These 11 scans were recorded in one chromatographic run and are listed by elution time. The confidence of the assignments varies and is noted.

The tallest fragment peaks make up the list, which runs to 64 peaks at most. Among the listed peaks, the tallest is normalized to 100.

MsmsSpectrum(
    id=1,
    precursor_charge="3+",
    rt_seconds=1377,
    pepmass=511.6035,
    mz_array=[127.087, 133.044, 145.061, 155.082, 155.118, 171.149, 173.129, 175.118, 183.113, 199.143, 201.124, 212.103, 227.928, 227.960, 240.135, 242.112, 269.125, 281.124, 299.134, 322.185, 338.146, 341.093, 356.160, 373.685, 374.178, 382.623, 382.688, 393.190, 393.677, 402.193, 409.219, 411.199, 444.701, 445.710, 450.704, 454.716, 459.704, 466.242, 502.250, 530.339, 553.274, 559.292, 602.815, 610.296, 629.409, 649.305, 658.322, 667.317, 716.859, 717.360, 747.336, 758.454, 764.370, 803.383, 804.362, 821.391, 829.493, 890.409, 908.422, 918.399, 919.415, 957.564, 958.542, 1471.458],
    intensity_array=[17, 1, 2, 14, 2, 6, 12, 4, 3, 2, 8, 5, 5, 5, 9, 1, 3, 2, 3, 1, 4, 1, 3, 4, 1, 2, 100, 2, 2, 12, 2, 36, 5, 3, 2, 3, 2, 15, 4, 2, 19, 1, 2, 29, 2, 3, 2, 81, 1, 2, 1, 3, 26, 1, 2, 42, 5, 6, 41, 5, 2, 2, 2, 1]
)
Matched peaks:
- C(cam) immonium, 133.04
- a2, 171.15
- y1, 175.12
- b2, 199.14
- y4, 530.34
- y9(2+), 559.29
- y10(2+), 602.82
- y5, 629.41
- y11-H2O(2+), 658.32
- y12(2+), 716.86
- y12(2+) iso1, 717.36
- y6, 758.45
- y7, 829.49
- y8, 957.56
Suggested sequence: VVESC(cam)QAEVNKLR picked at isotope +1 [0.90]
Theoretical neutral mass: 1530.7824 Da | Bond coverage: 10 of 12

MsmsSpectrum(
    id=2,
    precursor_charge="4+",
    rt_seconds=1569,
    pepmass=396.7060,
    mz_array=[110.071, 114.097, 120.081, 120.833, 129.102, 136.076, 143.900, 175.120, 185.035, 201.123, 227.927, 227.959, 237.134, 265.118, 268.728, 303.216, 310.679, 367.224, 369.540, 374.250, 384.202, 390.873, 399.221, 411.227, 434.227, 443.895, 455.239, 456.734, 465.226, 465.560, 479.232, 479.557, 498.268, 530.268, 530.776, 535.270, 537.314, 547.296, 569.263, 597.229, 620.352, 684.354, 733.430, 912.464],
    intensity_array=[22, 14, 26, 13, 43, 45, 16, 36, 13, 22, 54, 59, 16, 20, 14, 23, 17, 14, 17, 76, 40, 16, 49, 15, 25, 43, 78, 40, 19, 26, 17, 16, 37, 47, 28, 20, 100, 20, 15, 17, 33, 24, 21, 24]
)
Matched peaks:
- H immonium, 110.07
- F immonium, 120.08
- Y immonium, 136.08
- y1, 175.12
- a2, 201.12
- y2, 303.22
- y6-CH4SO(2+), 367.22
- y3, 374.25
- y6(2+), 399.22
- y7(2+), 456.73
- y8-CH4SO(2+), 498.27
- y8(2+), 530.27
- y4, 537.31
- y5-CH4SO, 620.35
- y5, 684.35
- y7, 912.46
Suggested sequence: LDHRFDLM(ox)YAKR picked at isotope +3 [0.90]
Theoretical neutral mass: 1579.7929 Da | Bond coverage: 8 of 11

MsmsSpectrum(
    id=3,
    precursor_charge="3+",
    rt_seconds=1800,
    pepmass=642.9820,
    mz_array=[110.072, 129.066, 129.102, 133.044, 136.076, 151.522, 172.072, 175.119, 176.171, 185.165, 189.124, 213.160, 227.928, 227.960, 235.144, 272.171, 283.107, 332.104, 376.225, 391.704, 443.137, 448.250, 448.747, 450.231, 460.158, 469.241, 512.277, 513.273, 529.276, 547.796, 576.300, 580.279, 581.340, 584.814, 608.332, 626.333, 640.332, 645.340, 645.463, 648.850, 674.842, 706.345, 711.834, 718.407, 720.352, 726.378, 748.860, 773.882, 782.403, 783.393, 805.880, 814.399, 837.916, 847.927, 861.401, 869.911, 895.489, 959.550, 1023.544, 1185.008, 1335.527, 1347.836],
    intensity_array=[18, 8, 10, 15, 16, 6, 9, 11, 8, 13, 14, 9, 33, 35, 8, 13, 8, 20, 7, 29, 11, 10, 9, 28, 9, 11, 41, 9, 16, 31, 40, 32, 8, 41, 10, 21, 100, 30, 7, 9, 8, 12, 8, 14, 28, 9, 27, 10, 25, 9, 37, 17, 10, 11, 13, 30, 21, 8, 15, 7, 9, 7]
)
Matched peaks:
- H immonium, 110.07
- int(AG), 129.07
- C(cam) immonium, 133.04
- int(GN), 172.07
- int(IV-CO), 185.17
- y2, 189.12
- int(IV), 213.16
- int(C(cam)GN), 332.10
- b6(2+), 391.70
- b7(2+), 448.25
- b8(2+), 512.28
- b9(2+), 547.80
- b10(2+), 576.30
- b5-CH4SO, 581.34
- b11(2+), 640.33
- b5, 645.34
- b12-NH3(2+), 711.83
- b6-CH4SO, 718.41
- b12(2+), 720.35
- b13(2+), 748.86
- b6, 782.40
- b14(2+), 805.88
- b15-NH3(2+), 861.40
- b15(2+), 869.91
- b7, 895.49
- b8-CH4SO, 959.55
- b8, 1023.54
Suggested sequence: M(ox)REIVHIQAGQC(cam)GNQIG [0.50] / M(ox)REIVHLQAGQC(cam)GNQIG [0.50]
The I/L forms fit the peaks equally well.

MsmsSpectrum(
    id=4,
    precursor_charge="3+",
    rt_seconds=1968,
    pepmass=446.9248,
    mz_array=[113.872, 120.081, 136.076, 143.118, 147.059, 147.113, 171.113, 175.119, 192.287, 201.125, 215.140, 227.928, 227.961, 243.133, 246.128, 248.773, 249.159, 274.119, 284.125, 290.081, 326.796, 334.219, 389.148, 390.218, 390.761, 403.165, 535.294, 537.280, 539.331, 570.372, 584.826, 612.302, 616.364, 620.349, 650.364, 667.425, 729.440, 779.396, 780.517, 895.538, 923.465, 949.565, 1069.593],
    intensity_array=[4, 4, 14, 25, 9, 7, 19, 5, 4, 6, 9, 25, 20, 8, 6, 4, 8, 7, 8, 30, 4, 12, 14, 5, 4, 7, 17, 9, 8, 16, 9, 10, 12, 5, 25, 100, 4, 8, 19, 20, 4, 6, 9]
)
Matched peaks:
- a2, 143.12
- y1, 147.11
- b2, 171.11
- int(VC(pam)-CO), 246.13
- int(VC(pam)), 274.12
- int(C(pam)D), 290.08
- y6(2+), 334.22
- int(VC(pam)D), 389.15
- y7(2+), 390.76
- int(C(pam)DI), 403.17
- y9(2+), 535.29
- y5, 570.37
- y10(2+), 584.83
- y11(2+), 620.35
- y6, 667.43
- y7, 780.52
- y8, 895.54
- y9, 1069.59
Suggested sequence: VAVC(pam)DIPPRGLK [0.90]
Theoretical neutral mass: 1337.7489 Da | Bond coverage: 8 of 11

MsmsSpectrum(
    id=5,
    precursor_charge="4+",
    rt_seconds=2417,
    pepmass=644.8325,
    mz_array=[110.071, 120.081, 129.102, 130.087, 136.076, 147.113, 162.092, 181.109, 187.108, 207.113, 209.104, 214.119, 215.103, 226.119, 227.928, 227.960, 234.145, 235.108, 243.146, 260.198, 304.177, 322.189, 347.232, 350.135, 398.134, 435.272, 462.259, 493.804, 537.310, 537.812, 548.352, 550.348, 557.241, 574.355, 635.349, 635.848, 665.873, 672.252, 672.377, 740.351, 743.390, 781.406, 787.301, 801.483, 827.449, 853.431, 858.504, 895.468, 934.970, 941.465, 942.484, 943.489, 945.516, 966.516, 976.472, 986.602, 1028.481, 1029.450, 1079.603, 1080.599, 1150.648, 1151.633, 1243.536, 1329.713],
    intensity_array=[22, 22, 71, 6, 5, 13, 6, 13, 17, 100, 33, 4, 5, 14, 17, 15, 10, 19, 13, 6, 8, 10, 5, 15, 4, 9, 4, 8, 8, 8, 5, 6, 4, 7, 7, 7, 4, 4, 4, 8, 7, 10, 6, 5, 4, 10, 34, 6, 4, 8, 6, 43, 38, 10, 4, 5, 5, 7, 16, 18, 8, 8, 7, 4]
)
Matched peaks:
- F immonium, 120.08
- y1-H2O, 129.10
- y1-NH3, 130.09
- y1, 147.11
- a2, 207.11
- int(GGV), 214.12
- b2, 235.11
- int(KGG), 243.15
- y2, 260.20
- b3, 350.14
- y11(2+), 493.80
- y12(2+), 550.35
- y6, 574.36
- y14(2+), 672.38
- y23(3+), 781.41
- y9, 801.48
- y10, 858.50
- y19-NH3(2+), 934.97
- y19(2+), 943.49
- y11, 986.60
Suggested sequence: SFDVNKPGC(cam)EVDD(me)LKGGVAGGSILK [0.20] / SFDVNKPGC(cam)EVD(me)DLKGGVAGGSILK [0.20]
Too few site-determining ions to place the modification firmly.

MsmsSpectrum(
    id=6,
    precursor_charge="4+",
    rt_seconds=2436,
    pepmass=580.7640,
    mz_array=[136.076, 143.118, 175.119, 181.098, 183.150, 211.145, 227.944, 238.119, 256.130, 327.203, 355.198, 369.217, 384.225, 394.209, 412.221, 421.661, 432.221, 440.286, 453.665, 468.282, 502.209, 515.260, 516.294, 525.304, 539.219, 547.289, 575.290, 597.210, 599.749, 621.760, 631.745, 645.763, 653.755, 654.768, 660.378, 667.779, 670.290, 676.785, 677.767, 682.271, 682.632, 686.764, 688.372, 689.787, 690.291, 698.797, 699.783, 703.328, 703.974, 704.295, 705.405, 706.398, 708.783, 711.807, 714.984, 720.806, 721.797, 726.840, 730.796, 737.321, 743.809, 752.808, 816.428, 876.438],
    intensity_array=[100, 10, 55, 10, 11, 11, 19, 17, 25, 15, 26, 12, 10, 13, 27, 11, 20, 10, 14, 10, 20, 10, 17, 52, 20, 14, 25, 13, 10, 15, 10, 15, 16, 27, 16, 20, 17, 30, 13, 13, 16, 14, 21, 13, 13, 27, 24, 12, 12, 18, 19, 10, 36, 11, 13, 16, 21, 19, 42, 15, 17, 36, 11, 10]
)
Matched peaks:
- Y immonium, 136.08
- y1, 175.12
- a2, 183.15
- b2, 211.15
- int(PSA-H2O), 238.12
- int(PSA), 256.13
- int(PSAV), 355.20
- b4, 369.22
- int(PSAVG), 412.22
- y3, 432.22
- a5, 440.29
- b5, 468.28
- y4-CH4SO, 515.26
- b6, 525.30
- y10(2+), 597.21
- y11-CH4SO(2+), 621.76
- y11(2+), 653.76
- b7, 688.37
- y13-CH4SO(2+), 720.81
- y6, 737.32
- y13-H2O(2+), 743.81
- y13(2+), 752.81
- b8, 816.43
Suggested sequence: IPSAVGYQPTLATDMGTM(ox)QER and a calcium ion in place of two protons (+37.947 Da), position not fixed by the fragments [0.85] / IPSAVGYQPTLATDM(ox)GTMQER with a calcium ion in place of two protons (+37.947 Da); the site is not settled [0.05]
Too few site-determining ions to place the modification firmly.

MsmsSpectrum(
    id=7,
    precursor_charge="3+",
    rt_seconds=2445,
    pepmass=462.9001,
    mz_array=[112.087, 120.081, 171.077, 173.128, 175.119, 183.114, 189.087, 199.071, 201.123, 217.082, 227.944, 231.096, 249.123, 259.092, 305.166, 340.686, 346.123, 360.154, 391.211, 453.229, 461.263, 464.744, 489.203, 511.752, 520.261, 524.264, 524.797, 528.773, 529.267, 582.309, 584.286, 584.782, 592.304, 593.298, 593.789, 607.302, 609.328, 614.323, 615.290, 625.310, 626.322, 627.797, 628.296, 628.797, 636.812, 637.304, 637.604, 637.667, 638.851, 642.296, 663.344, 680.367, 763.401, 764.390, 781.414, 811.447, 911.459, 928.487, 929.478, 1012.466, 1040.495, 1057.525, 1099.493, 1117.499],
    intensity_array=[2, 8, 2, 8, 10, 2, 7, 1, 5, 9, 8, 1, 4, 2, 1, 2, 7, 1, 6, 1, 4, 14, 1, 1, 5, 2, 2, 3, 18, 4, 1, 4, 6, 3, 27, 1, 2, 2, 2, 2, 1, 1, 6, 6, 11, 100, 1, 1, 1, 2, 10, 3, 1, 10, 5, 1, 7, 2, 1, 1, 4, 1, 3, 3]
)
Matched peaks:
- R-NH3 immonium, 112.09
- F immonium, 120.08
- a2, 173.13
- y1, 175.12
- b2-H2O, 183.11
- int(SE-CO), 189.09
- int(SE-H2O), 199.07
- b2, 201.12
- int(SE), 217.08
- int(EQ(deam)-CO), 231.10
- int(FT), 249.12
- int(EQ(deam)), 259.09
- y4(2+), 305.17
- y5(2+), 340.69
- int(SEQ(deam)), 346.12
- y6(2+), 391.21
- y3-NH3, 461.26
- y7(2+), 464.74
- y8-H2O(2+), 520.26
- y8(2+), 529.27
- y9-H2O(2+), 584.78
- y4-NH3, 592.30
- y9(2+), 593.79
- y4, 609.33
- y10-H2O(2+), 628.30
- y10-NH3(2+), 628.80
- y10(2+), 637.30
- y5-NH3, 663.34
- y5, 680.37
- y6-H2O, 763.40
- y6-NH3, 764.39
- y6, 781.41
- y7-NH3, 911.46
- y7, 928.49
- y8-NH3, 1040.50
- y8, 1057.53
Suggested sequence: ISEQ(deam)FTAMFRR [0.99]
Theoretical neutral mass: 1385.6762 Da | Bond coverage: 8 of 10

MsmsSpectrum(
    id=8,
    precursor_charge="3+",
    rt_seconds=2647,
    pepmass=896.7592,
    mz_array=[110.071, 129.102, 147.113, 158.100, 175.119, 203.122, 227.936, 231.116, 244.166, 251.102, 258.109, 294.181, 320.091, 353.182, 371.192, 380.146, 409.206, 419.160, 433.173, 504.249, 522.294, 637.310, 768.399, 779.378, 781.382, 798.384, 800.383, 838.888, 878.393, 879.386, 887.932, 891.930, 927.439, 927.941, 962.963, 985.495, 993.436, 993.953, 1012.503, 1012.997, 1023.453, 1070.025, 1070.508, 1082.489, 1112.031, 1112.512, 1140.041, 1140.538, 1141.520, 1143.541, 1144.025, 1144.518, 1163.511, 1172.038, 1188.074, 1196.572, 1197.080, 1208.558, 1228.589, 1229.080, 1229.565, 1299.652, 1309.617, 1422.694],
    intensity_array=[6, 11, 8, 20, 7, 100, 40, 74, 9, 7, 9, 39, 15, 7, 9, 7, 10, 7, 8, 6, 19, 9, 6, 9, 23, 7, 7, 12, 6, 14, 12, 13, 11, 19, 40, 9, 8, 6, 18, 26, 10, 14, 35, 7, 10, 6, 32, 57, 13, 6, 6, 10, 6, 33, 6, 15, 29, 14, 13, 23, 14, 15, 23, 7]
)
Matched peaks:
- y1-H2O, 129.10
- y1, 147.11
- a2, 203.12
- b2, 231.12
- y2, 294.18
- int(GM(ox)D), 320.09
- y3, 409.21
- int(GM(ox)DV), 419.16
- int(IGM(ox)D), 433.17
- y4, 522.29
- y5, 637.31
- y6, 800.38
- y14(2+), 891.93
- y15(2+), 927.44
- y15(2+) iso1, 927.94
- y16(2+), 962.96
- y8, 985.50
- y17(2+), 1012.50
- y17(2+) iso1, 1013.00
- y18(2+), 1070.03
- y20-CH4SO(2+), 1140.04
- y20-CH4SO(2+) iso1, 1140.54
- y19(2+), 1143.54
- y20-NH3(2+), 1163.51
- y20(2+), 1172.04
- y21(2+), 1228.59
- y21(2+) iso1, 1229.08
Suggested sequence: MVIGM(ox)DVAASEFYRDGKYDLDFK picked at isotope +2 [0.99]
Theoretical neutral mass: 2685.2455 Da | Bond coverage: 15 of 22

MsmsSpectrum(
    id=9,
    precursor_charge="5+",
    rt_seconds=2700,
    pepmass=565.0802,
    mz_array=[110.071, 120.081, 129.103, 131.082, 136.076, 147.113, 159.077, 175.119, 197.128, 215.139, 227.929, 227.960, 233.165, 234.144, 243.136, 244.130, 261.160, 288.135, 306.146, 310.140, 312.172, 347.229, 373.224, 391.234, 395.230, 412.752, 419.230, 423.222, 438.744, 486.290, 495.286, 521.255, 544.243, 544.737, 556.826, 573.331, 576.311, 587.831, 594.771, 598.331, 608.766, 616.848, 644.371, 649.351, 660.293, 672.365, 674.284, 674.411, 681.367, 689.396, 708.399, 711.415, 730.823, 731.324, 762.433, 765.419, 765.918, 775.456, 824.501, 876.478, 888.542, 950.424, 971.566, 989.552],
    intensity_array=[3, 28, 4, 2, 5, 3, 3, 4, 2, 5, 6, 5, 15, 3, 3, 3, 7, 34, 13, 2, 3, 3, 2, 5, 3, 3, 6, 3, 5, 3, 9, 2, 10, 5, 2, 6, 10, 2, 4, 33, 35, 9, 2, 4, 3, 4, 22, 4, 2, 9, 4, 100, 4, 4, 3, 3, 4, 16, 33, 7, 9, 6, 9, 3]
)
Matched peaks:
- H immonium, 110.07
- y1-H2O, 129.10
- Y immonium, 136.08
- y1, 147.11
- y2, 234.14
- int(SGV), 244.13
- y8(2+), 438.74
- y9(2+), 495.29
- y5, 521.26
- b9(2+), 544.24
- y11(2+), 573.33
- b10(2+), 608.77
- y12(2+), 616.85
- y6, 649.35
- y13-H2O(2+), 672.37
- b6, 674.28
- y13(2+), 681.37
- b12(2+), 730.82
- b12(2+) iso1, 731.32
- y7, 762.43
- y8, 876.48
- b8, 950.42
- y9-H2O, 971.57
- y9, 989.55
Suggested sequence: TREGN(deam)DLYHEMIESGVINLKDATSK [0.90]
Theoretical neutral mass: 2820.3600 Da | Bond coverage: 14 of 24

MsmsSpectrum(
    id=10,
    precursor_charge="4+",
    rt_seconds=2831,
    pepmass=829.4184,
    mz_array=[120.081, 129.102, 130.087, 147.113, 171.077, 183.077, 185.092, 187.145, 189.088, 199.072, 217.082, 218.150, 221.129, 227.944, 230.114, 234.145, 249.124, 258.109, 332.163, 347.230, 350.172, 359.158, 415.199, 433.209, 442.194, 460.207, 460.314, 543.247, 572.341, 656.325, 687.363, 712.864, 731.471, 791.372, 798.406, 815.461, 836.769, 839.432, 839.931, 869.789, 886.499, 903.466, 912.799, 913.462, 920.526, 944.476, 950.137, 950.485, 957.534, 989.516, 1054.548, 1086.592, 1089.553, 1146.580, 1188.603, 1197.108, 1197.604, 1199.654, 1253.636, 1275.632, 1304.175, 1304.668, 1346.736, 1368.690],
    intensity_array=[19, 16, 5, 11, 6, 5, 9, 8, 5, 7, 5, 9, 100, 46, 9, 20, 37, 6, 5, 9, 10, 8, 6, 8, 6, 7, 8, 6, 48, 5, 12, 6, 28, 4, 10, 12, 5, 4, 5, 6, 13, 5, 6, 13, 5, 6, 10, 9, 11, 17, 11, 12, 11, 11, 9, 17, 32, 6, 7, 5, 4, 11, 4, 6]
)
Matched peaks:
- F immonium, 120.08
- y1-H2O, 129.10
- y1-NH3, 130.09
- y1, 147.11
- int(PS), 185.09
- y2, 218.15
- a2, 221.13
- int(TQ), 230.11
- b2, 249.12
- int(QE), 258.11
- b3-H2O, 332.16
- b3, 350.17
- int(TQE), 359.16
- b4-H2O, 433.21
- int(TTQE), 460.21
- y6, 572.34
- y7, 687.36
- b7-H2O, 791.37
- y22(3+), 798.41
- y8, 815.46
- y15(2+), 839.43
- y15(2+) iso1, 839.93
- y24(3+), 869.79
- y9, 886.50
- y16(2+), 903.47
- y25(3+), 912.80
- y10, 957.53
- y18(2+), 989.52
- y11, 1086.59
- y20(2+), 1089.55
- y21(2+), 1146.58
- y22-NH3(2+), 1188.60
- y22(2+), 1197.11
- y22(2+) iso1, 1197.60
- y12, 1199.65
- y23(2+), 1253.64
- y24(2+), 1304.18
- y24(2+) iso1, 1304.67
- y13, 1346.74
- y25(2+), 1368.69
Suggested sequence: TFTTQETITNAETAKEW(ox)FLEAAKDPSAVAK [0.70]

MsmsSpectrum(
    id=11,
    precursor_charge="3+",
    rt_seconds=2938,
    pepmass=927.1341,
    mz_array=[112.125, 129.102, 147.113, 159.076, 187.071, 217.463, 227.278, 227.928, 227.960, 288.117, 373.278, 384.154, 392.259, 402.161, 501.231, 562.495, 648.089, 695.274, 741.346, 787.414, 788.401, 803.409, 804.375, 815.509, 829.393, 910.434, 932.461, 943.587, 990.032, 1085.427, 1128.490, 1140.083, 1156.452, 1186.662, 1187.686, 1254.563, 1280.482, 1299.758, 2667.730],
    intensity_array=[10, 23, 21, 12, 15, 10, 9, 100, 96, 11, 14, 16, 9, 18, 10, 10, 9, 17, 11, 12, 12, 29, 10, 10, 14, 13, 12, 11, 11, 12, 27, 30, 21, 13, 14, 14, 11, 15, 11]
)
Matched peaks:
- y1-H2O, 129.10
- y1, 147.11
- a2, 159.08
- b2, 187.07
- b3, 288.12
- y3, 373.28
- b4-H2O, 384.15
- b4, 402.16
- b5, 501.23
- b7, 695.27
- y8, 943.59
- b11, 1085.43
- y21(2+), 1140.08
- b12, 1156.45
- y10, 1186.66
- y11, 1299.76
Suggested sequence: DATNVGDEGGFAPNILENKEALELLK with a sodium ion in place of a proton (+21.982 Da); the site is not settled [0.40]

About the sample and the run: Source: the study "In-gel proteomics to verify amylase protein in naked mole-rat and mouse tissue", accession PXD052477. Species in the dataset: Mus musculus and Heterocephalus glaber. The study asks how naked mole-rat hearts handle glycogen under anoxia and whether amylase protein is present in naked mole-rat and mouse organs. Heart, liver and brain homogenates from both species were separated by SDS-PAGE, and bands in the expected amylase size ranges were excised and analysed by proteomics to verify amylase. Protease: trypsin. The spectra come from Orbitrap Exploris 480, and fragmentation was by HCD.